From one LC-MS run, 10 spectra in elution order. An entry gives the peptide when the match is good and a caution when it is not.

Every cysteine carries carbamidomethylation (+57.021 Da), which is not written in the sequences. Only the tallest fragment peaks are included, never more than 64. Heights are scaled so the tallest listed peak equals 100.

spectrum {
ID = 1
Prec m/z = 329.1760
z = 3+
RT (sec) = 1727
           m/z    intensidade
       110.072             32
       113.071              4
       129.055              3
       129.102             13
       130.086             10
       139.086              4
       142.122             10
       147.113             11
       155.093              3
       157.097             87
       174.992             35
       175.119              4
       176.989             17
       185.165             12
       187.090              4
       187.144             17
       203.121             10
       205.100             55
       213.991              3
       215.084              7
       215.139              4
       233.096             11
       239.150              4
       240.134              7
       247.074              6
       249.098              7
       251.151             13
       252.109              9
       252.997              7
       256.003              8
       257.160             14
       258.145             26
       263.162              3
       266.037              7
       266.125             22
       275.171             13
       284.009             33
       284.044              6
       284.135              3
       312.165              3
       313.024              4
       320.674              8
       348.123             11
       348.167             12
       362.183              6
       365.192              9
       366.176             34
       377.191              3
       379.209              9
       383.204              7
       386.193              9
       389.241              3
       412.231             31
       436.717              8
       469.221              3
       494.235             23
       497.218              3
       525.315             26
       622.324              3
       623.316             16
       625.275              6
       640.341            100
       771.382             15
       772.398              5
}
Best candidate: ITMDLHQK
Probability correct: 0.99
Alternative assignments: none
Chemical formula: C42H72N12O13S | Monoisotopic mass: 984.5063 Da | Order not shown by the fragments: none
Peak identities:
y5	640.341
internal-DLH	366.176
imm H	110.072
y3	412.231
y4	525.315
y2-NH3	258.145
internal-DLHQ	494.235
a2	187.144
y5-NH3	623.316
y6	771.382
y2-H2O	257.160
y1-H2O	129.102
y2	275.171
y1	147.113
internal-TMD	348.123
y1-NH3	130.086
y6 2+	386.193
internal-LHQ	379.209
y7 2+	436.717
y5 2+	320.674
b2	215.139
y4 2+	263.162
internal-MDLH	497.218
y6-H2O 2+	377.191

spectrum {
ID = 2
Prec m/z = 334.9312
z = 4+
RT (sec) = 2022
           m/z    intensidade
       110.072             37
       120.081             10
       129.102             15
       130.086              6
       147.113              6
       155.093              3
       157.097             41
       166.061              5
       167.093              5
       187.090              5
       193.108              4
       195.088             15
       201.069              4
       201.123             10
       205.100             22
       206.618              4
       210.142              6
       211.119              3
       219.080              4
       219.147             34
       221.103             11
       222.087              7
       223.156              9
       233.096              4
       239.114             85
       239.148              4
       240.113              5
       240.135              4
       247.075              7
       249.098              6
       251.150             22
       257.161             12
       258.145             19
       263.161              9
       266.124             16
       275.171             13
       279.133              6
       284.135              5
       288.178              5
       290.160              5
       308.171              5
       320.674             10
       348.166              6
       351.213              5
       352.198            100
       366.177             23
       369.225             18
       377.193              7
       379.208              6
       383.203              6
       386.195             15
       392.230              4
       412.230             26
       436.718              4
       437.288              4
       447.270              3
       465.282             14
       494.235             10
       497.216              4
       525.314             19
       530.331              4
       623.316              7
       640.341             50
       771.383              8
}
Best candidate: THLITMDLHQK
Probability correct: 0.50
Alternative assignments: THIITMDLHQK (confidence 0.50)
Peak identities for the leading candidate:
b3	352.198
b2	239.114
y5	640.341
imm H	110.072
y3	412.230
internal-DLH	366.177
internal-TM-CO	205.100
internal-HL	251.150
y4	525.314
y2-NH3	258.145
internal-HQ	266.124
y6 2+	386.195
y1-H2O	129.102
b4	465.282
y2	275.171
y2-H2O	257.161
b2-H2O	221.103
internal-DLHQ	494.235
y5 2+	320.674
y4 2+	263.161
internal-HL-CO	223.156
y6	771.383
y5-NH3	623.316
internal-MD	247.075
y6-H2O 2+	377.193
y1	147.113
internal-LHQ	379.208
y1-NH3	130.086
internal-MDLH	497.216
y7 2+	436.718
a4	437.288
internal-TM	233.096
y3 2+	206.618
internal-MD-CO	219.080
b4-H2O	447.270
a2	211.119

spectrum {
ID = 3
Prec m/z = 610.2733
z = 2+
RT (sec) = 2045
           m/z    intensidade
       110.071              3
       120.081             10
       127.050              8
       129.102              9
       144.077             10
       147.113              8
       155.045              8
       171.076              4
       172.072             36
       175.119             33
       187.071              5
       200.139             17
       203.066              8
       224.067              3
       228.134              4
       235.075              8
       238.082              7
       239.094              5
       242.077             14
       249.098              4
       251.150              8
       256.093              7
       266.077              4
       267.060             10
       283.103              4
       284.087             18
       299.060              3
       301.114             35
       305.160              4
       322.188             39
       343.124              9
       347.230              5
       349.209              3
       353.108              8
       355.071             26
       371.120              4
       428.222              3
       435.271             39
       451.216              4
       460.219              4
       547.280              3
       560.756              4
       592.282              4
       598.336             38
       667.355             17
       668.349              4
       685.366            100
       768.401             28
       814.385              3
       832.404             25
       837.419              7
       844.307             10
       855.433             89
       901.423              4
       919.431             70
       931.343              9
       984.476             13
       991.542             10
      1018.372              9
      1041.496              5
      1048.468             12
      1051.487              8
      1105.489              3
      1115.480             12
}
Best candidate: NGESM(ox)SYLFR
Probability correct: 0.99
Alternative assignments: none
Chemical formula: C52H78N14O18S | Monoisotopic mass: 1218.5339 Da | Protein's organism: Homo sapiens | Order not shown by the fragments: none
Peak identities:
y5	685.366
y7-CH4SO	855.433
y7	919.431
y2	322.188
y3	435.271
y4	598.336
b2	172.072
b3	301.114
y1	175.119
y6-CH4SO	768.401
y6	832.404
b3-NH3	284.087
y5-H2O	667.355
y8-CH4SO	984.476
y8	1048.468
imm F	120.081
a2	144.077
internal-SM(ox)	235.075
b2-NH3	155.045
internal-GE	187.071
y9-CH4SO	1041.496
y7 2+	460.219
y7-H2O 2+	451.216
b3-H2O	283.103
y7-H2O	901.423
y5-NH3	668.349
b4-NH3	371.120
y2-NH3	305.160
y7-CH4SO 2+	428.222
y6-H2O	814.385
y9	1105.489

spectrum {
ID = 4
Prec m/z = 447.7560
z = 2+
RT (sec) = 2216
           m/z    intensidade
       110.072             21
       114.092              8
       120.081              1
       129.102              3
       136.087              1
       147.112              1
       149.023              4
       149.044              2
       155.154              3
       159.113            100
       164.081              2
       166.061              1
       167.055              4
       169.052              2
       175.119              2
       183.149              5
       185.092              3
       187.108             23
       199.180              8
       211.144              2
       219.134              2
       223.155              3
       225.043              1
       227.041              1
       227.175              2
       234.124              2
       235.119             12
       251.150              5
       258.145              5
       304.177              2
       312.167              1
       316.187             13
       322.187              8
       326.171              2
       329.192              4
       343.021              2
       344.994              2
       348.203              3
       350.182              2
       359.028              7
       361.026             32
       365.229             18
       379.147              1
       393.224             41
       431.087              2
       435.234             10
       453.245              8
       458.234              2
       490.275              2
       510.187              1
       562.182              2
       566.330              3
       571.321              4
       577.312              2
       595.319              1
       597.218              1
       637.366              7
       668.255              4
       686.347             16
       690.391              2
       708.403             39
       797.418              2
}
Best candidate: SVAAIHPSL
Probability correct: 0.99
Alternative assignments: none
Chemical formula: C40H67N11O12 | Monoisotopic mass: 893.4971 Da | Protein's organism: Homo sapiens | Order not shown by the fragments: S1-V2, S8-L9
Peak identities:
a2	159.113
internal-AAIH	393.224
y7	708.403
b2	187.108
imm H	110.072
y3	316.187
internal-HP	235.119
y4-H2O	435.234
internal-AIH	322.187
y4	453.245
y1-H2O	114.092
y6	637.366
b3	258.145
internal-IH	251.150
internal-PS	185.092
y5	566.330
internal-IHP	348.203
internal-IH-CO	223.155
y2	219.134
y7-H2O	690.391

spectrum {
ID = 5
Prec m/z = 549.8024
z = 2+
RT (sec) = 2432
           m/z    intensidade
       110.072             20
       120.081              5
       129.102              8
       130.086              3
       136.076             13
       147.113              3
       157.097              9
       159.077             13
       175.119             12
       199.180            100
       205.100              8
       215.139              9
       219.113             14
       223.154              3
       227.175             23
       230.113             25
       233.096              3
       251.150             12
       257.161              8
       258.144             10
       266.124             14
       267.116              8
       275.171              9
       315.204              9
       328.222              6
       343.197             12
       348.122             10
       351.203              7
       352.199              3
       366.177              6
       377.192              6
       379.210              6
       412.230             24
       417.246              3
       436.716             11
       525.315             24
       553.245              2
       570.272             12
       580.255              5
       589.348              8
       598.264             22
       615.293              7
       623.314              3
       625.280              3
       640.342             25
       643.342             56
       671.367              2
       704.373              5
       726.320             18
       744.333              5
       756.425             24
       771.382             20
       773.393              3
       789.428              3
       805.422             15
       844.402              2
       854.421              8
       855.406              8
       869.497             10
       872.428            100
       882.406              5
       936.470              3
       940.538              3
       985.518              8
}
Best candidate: LITMDLHQK
Probability correct: 0.50
Alternative assignments: IITMDLHQK (confidence 0.50)
Peak identities for the leading candidate:
a2	199.180
y7	872.428
y5	640.342
y3	412.230
y4	525.315
b2	227.175
y6	771.382
imm H	110.072
internal-HQ	266.124
internal-LH	251.150
y7 2+	436.716
y2-NH3	258.144
internal-TMD	348.122
y2	275.171
internal-IT	215.139
y1-H2O	129.102
y7-H2O	854.421
y8	985.518
y2-H2O	257.161
internal-TM-CO	205.100
y7-NH3	855.406
y6-H2O 2+	377.192
b3	328.222
internal-DLH	366.177
internal-LHQ	379.210
internal-TM	233.096
internal-LH-CO	223.154
y1	147.113
y5-NH3	623.314
y1-NH3	130.086

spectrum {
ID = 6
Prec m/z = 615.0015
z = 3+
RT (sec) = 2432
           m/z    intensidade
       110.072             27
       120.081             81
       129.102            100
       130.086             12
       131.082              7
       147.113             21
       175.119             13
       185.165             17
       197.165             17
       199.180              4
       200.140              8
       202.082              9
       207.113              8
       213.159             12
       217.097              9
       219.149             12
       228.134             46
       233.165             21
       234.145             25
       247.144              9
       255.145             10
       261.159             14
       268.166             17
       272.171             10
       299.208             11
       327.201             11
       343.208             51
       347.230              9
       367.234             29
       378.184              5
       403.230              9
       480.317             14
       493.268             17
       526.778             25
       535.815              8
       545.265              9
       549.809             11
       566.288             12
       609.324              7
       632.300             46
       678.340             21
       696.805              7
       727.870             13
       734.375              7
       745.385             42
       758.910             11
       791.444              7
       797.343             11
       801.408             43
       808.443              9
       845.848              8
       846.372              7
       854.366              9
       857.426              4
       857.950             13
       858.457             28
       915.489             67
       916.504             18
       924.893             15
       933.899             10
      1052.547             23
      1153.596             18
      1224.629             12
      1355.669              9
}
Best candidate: KIFVMATHGLLSSDAPR
Probability correct: 0.99
Alternative assignments: none
Chemical formula: C82H135N23O23S | Monoisotopic mass: 1841.9822 Da | Protein's organism: Homo sapiens | Order not shown by the fragments: S13-D14
Peak identities:
imm F	120.081
y9	915.489
y3	343.208
y6	632.300
y15 2+	801.408
y7	745.385
y8	858.457
imm H	110.072
y10 2+	526.778
y10	1052.547
y13 2+	678.340
internal-IF-CO	233.165
y11	1153.596
b9 2+	493.268
internal-IF	261.159
y14 2+	727.870
y16 2+	857.950
y1	175.119
internal-FV-CO	219.149
y12	1224.629
b10 2+	549.809
y2	272.171
y2-NH3	255.145
y5	545.265
internal-FV	247.144
y13	1355.669
b7	791.444
parent-NH3 3+	609.324
internal-FVM	378.184

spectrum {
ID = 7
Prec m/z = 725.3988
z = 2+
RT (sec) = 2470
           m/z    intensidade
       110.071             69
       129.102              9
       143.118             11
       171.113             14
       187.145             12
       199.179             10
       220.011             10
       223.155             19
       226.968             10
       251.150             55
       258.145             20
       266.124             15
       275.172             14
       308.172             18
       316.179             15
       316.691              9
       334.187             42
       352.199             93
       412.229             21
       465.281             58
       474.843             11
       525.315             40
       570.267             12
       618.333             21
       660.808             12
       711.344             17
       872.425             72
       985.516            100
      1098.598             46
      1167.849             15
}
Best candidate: LTHLITMDLHQK
Probability correct: 0.50
Alternative assignments: LTHIITMDLHQK (confidence 0.50)
Peak identities for the leading candidate:
y8	985.516
b3	352.199
y7	872.425
imm H	110.071
b4	465.281
internal-HL	251.150
y9	1098.598
b3-H2O	334.187
y4	525.315
y3	412.229
y10 2+	618.333
y2-NH3	258.145
internal-HL-CO	223.155
internal-HQ	266.124
y2	275.172
a2	187.145
y1-H2O	129.102

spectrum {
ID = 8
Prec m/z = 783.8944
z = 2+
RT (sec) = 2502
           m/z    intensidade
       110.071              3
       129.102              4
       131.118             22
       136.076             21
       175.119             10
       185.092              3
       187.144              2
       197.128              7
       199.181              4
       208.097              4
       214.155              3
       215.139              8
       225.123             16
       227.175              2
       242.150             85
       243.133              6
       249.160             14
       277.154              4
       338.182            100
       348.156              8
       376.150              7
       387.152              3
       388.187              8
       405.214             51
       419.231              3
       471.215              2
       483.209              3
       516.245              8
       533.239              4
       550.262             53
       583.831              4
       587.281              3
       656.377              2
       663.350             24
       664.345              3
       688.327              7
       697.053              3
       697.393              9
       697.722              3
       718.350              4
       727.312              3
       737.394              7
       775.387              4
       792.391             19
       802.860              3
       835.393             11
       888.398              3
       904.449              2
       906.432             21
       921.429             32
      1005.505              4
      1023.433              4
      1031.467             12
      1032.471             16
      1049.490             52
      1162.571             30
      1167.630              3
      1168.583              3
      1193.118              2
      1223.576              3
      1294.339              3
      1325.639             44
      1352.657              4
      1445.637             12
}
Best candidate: LQYIQEEIPDYR
Probability correct: 0.99
Alternative assignments: none
Chemical formula: C71H107N17O23 | Monoisotopic mass: 1565.7726 Da | Protein's organism: Homo sapiens | Order not shown by the fragments: L1-Q2, P9-D10
Peak identities:
y2	338.182
b2	242.150
y4	550.262
y8	1049.490
b3	405.214
y10	1325.639
y7	921.429
y9	1162.571
y5	663.350
imm Y	136.076
y6	792.391
y8-NH3	1032.471
b2-NH3	225.123
internal-YI-CO	249.160
y1	175.119
b3-NH3	388.187
internal-EI-CO	215.139
y8-H2O 2+	516.245
internal-PDY	376.150
internal-EI	243.133
y4-NH3	533.239
internal-YI	277.154
y11-H2O 2+	718.350
internal-QEE	387.152
a2	214.155
b7	904.449

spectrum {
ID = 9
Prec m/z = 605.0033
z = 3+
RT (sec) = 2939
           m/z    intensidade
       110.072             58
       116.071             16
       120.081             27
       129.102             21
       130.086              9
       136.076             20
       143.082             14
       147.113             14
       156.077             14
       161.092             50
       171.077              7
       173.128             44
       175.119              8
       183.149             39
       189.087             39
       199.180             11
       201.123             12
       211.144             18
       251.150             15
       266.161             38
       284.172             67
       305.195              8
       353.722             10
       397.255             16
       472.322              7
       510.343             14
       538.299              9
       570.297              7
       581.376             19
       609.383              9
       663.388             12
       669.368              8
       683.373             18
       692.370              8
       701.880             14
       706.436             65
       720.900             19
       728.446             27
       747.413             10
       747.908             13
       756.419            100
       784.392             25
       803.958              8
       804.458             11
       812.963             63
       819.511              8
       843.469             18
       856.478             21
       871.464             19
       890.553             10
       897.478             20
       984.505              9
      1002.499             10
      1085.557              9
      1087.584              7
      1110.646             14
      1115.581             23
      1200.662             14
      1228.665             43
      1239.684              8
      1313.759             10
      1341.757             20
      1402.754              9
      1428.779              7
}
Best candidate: TSIADRLNVDFALIHK
Probability correct: 0.99
Alternative assignments: none
Chemical formula: C81H133N23O24 | Monoisotopic mass: 1811.9894 Da | Protein's organism: Homo sapiens | Order not shown by the fragments: R6-N8
Peak identities:
y13 2+	756.419
y2	284.172
y14 2+	812.963
imm H	110.072
a2	161.092
internal-SI-CO	173.128
b2	189.087
y2-H2O	266.161
imm F	120.081
y6	728.446
y1-H2O	129.102
y15 2+	856.478
y12 2+	720.900
b8	871.464
y5	581.376
y7	843.469
y3	397.255
internal-IH	251.150
y1	147.113
y4	510.343
y13-NH3 2+	747.908
internal-SI	201.123
y11 2+	663.388
y14-H2O 2+ isotope	804.458
y13-H2O 2+	747.413
y1-NH3	130.086
b10	1085.557
y14-H2O 2+	803.958
b2-H2O	171.077

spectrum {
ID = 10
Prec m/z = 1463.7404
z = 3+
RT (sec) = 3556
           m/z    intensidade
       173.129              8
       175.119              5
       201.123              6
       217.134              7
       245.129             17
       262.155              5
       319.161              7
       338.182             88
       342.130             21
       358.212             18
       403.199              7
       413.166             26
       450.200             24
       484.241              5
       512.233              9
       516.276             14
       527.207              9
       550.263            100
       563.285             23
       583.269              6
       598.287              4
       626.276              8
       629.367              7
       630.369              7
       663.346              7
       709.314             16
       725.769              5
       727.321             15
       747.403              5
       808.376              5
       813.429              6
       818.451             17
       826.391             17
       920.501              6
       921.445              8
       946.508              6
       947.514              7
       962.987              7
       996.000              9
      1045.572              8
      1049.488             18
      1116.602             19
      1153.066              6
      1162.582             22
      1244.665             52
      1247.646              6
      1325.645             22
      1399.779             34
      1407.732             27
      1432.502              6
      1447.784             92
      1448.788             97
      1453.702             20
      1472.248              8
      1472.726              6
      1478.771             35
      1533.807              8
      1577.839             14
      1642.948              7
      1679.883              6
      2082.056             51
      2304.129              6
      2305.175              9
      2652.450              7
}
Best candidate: (carb)-DLHQKEIQGFFNIPVDNLRASPFLLQYIQEEIPDYR
Probability correct: 0.90
Alternative assignments: none
Chemical formula: C201H302N52O59 | Monoisotopic mass: 4388.2230 Da | Protein's organism: Homo sapiens | Order not shown by the fragments: D1-D16, N17-R19, A20-F23, P33-D34
Peak identities:
y4	550.263
y2	338.182
y17	2082.056
y9	1162.582
y10	1325.645
y11	1453.702
y8	1049.488
internal-PFL	358.212
y7	921.445
internal-ASPF	403.199
y5	663.346
b16 2+	962.987
y13	1679.883
y1	175.119

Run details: Taxonomy: Homo sapiens. Ions fragmented via HCD.